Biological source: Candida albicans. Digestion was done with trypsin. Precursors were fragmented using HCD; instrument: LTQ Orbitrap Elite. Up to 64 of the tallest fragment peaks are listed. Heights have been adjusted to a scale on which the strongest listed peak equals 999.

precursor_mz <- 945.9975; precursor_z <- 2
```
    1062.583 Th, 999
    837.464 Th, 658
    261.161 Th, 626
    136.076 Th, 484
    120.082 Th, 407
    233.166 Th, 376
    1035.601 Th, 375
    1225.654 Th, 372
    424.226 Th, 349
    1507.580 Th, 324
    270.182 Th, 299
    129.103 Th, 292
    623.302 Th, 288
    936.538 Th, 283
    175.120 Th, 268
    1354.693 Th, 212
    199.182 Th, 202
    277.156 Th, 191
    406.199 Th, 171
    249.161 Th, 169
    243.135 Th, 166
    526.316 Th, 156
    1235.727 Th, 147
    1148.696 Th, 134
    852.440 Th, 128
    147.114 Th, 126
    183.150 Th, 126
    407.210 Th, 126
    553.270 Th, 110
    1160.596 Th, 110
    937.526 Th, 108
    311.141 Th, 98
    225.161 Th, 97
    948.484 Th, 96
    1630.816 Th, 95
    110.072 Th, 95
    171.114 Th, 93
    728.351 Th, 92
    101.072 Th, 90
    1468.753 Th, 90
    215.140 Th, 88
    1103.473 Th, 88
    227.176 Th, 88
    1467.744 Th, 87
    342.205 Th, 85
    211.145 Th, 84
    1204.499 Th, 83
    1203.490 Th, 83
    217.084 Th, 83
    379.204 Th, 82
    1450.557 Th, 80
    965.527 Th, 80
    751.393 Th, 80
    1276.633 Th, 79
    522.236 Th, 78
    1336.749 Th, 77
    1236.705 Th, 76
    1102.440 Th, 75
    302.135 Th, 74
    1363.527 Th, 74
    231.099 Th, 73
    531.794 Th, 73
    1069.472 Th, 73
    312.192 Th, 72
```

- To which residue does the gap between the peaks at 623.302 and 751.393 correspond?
  It works out to 128.091, which fits lysine (K) (residue mass 128.095).

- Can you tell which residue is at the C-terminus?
  R (arginine).

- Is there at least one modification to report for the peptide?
  Nope.

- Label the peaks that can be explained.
  175.12: y1+ +R; 623.30: y5+; 751.39: y6+ +K; 852.44: y7+ +T; 965.53: y8+ +I; 1062.58: y9+ +P; 531.79: y9++; 1225.65: y10+ +Y; 1354.69: y11+ +E; 1630.82: y13+ +YL; 261.16: b2+ +IF; 424.23: b3+ +Y; 233.17: a2+; 183.15: PI-CO internal; 211.15: PI internal; 215.14: IT internal; 243.14: LE internal; 249.16: YL-CO internal; 277.16: YL internal; 311.14: FY internal; 312.19: PIT internal; 406.20: YLE internal; 553.27: FYLE internal; 120.08: F immonium; 136.08: Y immonium

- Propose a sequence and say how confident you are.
  IFYLEYPITKPGMYR
Assignment confidence: near certain

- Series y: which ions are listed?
  y1, y5, y6, y7, y8, y9, y10, y11 and y13.

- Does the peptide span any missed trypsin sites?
  No missed cleavages.

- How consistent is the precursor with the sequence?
  Using the theoretical m/z of 945.9948, one obtains an error of +2.9 ppm.